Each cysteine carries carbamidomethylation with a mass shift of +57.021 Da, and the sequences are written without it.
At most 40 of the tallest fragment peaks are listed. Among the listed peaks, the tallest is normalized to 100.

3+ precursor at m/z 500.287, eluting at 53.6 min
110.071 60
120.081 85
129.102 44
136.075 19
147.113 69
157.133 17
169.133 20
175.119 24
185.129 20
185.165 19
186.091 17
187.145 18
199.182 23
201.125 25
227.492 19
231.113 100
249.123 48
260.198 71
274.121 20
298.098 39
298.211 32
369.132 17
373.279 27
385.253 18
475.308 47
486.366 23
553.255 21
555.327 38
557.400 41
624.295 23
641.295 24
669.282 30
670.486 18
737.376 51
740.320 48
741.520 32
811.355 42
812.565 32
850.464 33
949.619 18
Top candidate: EFLCHAALALILK
Confidence: 0.99
Next best: nothing close
Formula: C70H115N17O17S
Matched intensity: 68%
Backbone bonds with an ion: 10 of 12
Measured neutral mass: 1497.839 Da
Residues whose order the peaks leave open: E1-L3
Annotated peaks:
m/z 110.07: Imm-H
m/z 120.08: Imm-F
m/z 129.10: y1-H2O+
m/z 147.11: y1+
m/z 157.13: AL-CO internal
m/z 185.13: AL internal
m/z 187.15: y3++
m/z 249.12: a2+
m/z 260.20: y2+
m/z 274.12: LC internal
m/z 298.10: CH internal
m/z 298.21: LAL internal
m/z 369.13: CHA internal
m/z 373.28: y3+
m/z 475.31: y9++
m/z 486.37: y4+
m/z 555.33: y10++
m/z 557.40: y5+
m/z 669.28: b5-H2O+
m/z 670.49: y6+
m/z 740.32: b6-H2O+
m/z 741.52: y7+
m/z 811.36: b7-H2O+
m/z 812.57: y8+
m/z 949.62: y9+

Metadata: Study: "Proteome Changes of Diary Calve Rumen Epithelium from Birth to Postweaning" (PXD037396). Taxon: Bos taurus. Experimental condition: strain: Holstein; material: rumen epithelium. Protease: trypsin. For these measurements the instrument was Q Exactive HF and fragmentation was done by HCD.